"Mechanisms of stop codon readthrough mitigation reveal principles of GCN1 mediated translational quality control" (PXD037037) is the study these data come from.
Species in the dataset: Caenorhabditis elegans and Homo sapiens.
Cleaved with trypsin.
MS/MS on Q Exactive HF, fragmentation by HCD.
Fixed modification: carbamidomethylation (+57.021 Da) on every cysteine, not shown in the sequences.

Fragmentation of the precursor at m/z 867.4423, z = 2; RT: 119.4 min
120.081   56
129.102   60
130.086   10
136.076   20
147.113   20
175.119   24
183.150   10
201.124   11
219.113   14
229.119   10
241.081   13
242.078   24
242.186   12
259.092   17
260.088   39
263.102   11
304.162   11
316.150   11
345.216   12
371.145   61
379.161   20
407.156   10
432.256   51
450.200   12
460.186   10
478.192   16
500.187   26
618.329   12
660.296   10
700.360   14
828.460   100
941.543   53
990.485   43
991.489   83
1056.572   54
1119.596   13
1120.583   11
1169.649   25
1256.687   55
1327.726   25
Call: GSDFASLDLPIADERK (99%)
Monoisotopic mass: 1732.8632 Da; Precursor mass error: +4.0 ppm; Matched intensity: 65%; Backbone bonds with an ion: 9 of 15; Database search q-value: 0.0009; Source protein: Notch ligand osm-11 (osm-11, O45346); Protein positions: 97-112; Species: Caenorhabditis elegans; Observed mass: 1732.870 Da; Stretches of unproven order: G1-D3, P10-D13, E14-R15
Fragment matches: y(1) at 147.113, y(3) at 432.256, y(7) at 828.460, y(8) at 941.543, y(9) at 1056.572, y(10) at 1169.649, y(11) at 1256.687, y(12) at 1327.726, b(3) at 260.088, b(4) at 407.156, b(5) at 478.192, y(1)-H2O at 129.102, y(1)-NH3 at 130.086, b(3)-H2O at 242.078, b(5)-H2O at 460.186, b(7)-H2O at 660.296, a(4) at 379.161, a(5) at 450.200, internal-SL at 201.124, internal-FA at 219.113, internal-LD at 229.119, internal-DF at 263.102, internal-SLD at 316.150, immonium F at 120.081